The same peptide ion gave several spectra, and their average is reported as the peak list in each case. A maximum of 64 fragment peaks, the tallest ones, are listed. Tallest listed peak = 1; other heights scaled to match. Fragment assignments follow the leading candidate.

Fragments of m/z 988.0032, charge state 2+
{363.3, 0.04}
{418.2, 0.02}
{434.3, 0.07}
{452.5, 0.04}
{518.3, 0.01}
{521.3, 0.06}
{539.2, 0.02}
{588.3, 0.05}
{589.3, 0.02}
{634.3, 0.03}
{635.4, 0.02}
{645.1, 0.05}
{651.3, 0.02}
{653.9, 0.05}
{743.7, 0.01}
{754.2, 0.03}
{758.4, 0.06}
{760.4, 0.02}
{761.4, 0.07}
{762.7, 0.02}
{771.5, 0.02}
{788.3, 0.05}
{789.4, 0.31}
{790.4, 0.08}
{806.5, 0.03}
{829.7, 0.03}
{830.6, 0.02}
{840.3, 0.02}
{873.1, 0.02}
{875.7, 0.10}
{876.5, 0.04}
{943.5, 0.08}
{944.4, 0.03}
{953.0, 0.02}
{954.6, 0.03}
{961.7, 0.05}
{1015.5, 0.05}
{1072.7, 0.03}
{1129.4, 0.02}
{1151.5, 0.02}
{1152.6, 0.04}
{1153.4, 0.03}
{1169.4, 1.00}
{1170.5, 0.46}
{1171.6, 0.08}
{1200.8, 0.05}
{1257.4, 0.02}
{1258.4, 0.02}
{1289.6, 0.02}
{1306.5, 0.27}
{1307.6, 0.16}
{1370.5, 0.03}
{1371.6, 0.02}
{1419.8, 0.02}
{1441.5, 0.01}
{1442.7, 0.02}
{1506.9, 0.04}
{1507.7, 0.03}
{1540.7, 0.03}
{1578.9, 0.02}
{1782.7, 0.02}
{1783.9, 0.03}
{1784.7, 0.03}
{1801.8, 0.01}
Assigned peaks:
y11: 1169.4
y11 13C: 1170.5
y15++ or b8-NH3: 789.4
y12: 1306.5
y12 13C: 1307.6
y17++: 875.7
y9: 943.5
y7: 758.4
y12++: 653.9
y5: 588.3
b8-H2O: 788.3
b10-NH3: 1015.5
y14: 1506.9
y11-NH3: 1152.6
b18-NH3: 1783.9
y11-NH3 13C: 1153.4
b16-NH3: 1540.7
y9 13C: 944.4
y10: 1072.7
b8: 806.5
b6-NH3: 539.2
y12-NH3: 1289.6
y5 13C: 589.3
b11-NH3: 1129.4
b7-H2O: 651.3
y3: 418.2
Best match: QPATASLHPENAGIAVNER (0.99)
Formula: C83H135N27O29 | Explained intensity: 72% | From protein: Probable pyridine nucleotide-disulfide oxidoreductase RclA (rclA, P77212) | Order taken from the database: Q1-P2, A3-A5, S6-L7, N11-A12, G13-I14, A15-V16, N17-R19

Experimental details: The sample is from Escherichia coli. The peptide ions were fragmented by CID. Low-resolution MS/MS; allow 0.5 m/z on fragment masses.